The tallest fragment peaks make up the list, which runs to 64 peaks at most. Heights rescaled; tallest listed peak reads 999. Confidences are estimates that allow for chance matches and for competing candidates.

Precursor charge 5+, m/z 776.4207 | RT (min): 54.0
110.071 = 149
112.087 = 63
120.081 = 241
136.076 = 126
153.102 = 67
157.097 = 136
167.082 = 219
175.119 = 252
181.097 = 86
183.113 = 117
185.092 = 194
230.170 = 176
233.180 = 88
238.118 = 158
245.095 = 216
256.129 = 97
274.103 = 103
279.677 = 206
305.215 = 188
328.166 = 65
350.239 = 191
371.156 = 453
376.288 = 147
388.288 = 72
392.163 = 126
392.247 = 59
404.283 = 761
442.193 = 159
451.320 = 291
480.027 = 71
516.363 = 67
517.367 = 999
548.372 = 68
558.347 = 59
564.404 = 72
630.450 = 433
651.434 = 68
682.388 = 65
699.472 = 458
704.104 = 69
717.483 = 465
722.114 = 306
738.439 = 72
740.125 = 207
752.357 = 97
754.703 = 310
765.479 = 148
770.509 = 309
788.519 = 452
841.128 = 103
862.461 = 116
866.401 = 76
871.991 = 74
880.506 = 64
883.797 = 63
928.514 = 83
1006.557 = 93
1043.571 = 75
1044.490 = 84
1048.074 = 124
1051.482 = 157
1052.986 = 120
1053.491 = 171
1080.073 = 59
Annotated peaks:
- y1 +K(+304.21), 451.320
- y2 +L, 564.404
- y3 +S, 651.434
- y4 +N, 765.479
- y5 +D, 880.506
- y6 +Y, 1043.571
- y7²⁺ +K(+304.21), 738.439
- y10²⁺ +NHE, 928.514
- y12²⁺ +GV, 1006.557
- y13²⁺ +M(+15.99), 1080.073
- y17³⁺, 883.797
- b1 +(+304.21)-V, 404.283
- b2 +I, 517.367
- b3 +I, 630.450
- b4 +S, 717.483
- b5 +A, 788.519
- y13-CH4SO²⁺, 1048.074
- b4-H2O, 699.472
- b5-H2O, 770.509
- a1, 376.288
- internal-GV, 157.097
- internal-PS-H2O, 167.082
- internal-PS, 185.092
- internal-SAP-H2O, 238.118
- internal-PM(+15.99), 245.095
- internal-SAP, 256.129
- internal-SAD, 274.103
- internal-PSAD, 371.156
- internal-PM(+15.99)F, 392.163
- internal-PSADA, 442.193
- imm. H, 110.071
- imm. F, 120.081
- imm. Y, 136.076
- whole tag, 305.215
Best candidate: (+304.21)-VIISAPSADAPM(+15.99)FVM(+15.99)GVNHEK(+304.21)YDNSLK(+304.21) [0.99]
Modified residues: a TMTpro tag on the N-terminus, oxidation on M12, oxidation on M15, a TMTpro tag on K21 and a TMTpro tag on K27 | Elemental formula: C154[13C]21H280N36[15N]6O51S2 | Monoisotopic mass: 3877.0576 Da | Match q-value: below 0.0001 | Precursor neutral mass: 3877.067 Da | Residues the ladder does not order: P6-A10, P11-V14, G16-V17, N18-E20

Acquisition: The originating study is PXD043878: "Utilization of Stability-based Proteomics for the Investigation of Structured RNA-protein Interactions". Taxonomy: Homo sapiens. Conditions of this sample: strain: LNCaP; material: nuclear lysate. Peptides were generated by digestion with trypsin. MS instrument: Orbitrap Exploris 480 | fragmentation: HCD.